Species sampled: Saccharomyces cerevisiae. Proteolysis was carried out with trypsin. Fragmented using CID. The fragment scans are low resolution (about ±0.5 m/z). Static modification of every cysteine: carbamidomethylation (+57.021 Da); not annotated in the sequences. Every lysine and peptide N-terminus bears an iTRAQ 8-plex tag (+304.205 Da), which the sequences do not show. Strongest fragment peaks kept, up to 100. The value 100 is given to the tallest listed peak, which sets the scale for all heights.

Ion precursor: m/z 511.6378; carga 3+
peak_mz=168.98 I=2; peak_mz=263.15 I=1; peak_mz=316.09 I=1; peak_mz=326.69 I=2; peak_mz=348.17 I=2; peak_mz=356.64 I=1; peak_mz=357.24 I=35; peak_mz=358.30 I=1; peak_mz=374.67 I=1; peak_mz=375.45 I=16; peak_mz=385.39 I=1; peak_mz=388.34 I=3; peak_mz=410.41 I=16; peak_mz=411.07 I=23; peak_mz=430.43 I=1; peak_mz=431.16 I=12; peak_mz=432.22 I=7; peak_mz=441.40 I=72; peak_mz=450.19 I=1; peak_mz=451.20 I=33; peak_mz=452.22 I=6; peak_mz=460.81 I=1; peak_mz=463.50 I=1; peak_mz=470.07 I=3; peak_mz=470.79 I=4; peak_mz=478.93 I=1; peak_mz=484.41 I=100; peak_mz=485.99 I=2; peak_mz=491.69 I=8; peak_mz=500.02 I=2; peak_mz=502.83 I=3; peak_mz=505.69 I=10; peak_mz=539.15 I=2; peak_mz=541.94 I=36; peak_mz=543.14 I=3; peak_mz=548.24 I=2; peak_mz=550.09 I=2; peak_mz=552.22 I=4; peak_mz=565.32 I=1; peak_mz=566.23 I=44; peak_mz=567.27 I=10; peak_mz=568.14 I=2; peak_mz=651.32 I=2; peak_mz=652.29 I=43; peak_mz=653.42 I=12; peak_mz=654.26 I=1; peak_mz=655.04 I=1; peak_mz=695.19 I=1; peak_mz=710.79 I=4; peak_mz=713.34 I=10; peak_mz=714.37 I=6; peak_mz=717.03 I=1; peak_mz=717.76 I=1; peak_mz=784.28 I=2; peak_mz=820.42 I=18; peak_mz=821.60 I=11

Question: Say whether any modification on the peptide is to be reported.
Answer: No modifications to list.

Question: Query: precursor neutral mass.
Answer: 1531.892 Da, the result of (m/z minus 1.00728) times 3.

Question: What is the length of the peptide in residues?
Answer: 8 amino acid residues.

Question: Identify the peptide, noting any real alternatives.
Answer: SFLPAFDK
How sure: 99%
Other contenders: none

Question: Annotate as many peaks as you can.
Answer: [(484.41, "b6++"), (441.40, "y5++"), (566.23, "y2"), (652.29, "b3"), (541.94, "b7++"), (357.24, "y3++"), (451.20, "y1"), (411.07, "b5++"), (820.42, "b5"), (375.45, "b4++"), (653.42, "b3 iso1"), (821.60, "b5 iso1"), (713.34, "y3"), (567.27, "y2 iso1"), (505.69, "parent-H2O+++"), (714.37, "y3 iso1"), (452.22, "y1 iso1"), (784.28, "y4")]

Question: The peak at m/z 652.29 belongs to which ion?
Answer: m/z 652.29 is b3: the first 3 residues (SFL), charge 1+.

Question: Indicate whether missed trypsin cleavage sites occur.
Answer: No, none.

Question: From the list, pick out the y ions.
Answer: y1, y2, y3, y4 and y5.

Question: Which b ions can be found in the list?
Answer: b3, b4, b5, b6 and b7.